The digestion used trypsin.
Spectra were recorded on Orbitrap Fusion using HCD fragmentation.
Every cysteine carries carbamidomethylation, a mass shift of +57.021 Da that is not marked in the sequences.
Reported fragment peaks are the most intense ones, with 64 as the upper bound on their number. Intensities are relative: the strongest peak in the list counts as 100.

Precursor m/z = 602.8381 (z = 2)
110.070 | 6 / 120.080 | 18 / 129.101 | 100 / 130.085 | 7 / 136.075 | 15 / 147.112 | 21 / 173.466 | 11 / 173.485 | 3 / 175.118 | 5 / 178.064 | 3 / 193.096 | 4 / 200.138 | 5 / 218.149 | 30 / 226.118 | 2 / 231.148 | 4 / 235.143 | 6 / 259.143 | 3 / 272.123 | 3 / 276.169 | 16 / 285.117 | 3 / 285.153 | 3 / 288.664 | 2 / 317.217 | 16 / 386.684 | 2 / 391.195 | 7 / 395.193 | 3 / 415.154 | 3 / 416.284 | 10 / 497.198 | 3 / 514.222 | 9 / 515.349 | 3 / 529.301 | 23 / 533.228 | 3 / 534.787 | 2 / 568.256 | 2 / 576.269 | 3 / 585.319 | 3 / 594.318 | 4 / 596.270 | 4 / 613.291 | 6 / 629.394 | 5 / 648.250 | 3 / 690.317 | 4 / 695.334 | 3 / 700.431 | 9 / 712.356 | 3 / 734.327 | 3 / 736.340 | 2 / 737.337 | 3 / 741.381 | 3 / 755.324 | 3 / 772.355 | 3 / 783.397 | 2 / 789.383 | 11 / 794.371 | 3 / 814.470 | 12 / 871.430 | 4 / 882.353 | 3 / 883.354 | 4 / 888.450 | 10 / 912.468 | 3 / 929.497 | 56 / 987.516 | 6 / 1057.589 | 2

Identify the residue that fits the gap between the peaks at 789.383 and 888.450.
Gap: 99.067 | Match: valine (V) | Residue mass: 99.068

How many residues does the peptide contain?
The peptide has 11 residues.

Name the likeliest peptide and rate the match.
FKDNANVVVAK
Conf.: 0.99

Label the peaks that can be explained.
147.112,y_1
218.149,y_2
317.217,y_3
416.284,y_4
515.349,y_5
629.394,y_6
700.431,y_7
814.470,y_8
929.497,y_9
1057.589,y_10
529.301,y_10++
276.169,b_2
391.195,b_3
576.269,b_5
690.317,b_6
789.383,b_7
395.193,b_7++
888.450,b_8
987.516,b_9
129.101,y_1-H2O
130.085,y_1-NH3
200.138,y_2-H2O
912.468,y_9-NH3
259.143,b_2-NH3
772.355,b_7-NH3
386.684,b_7-NH3++
871.430,b_8-NH3
594.318,precursor-NH3++
285.153,int(ANV)
415.154,int(DNAN)
120.080,imm(F)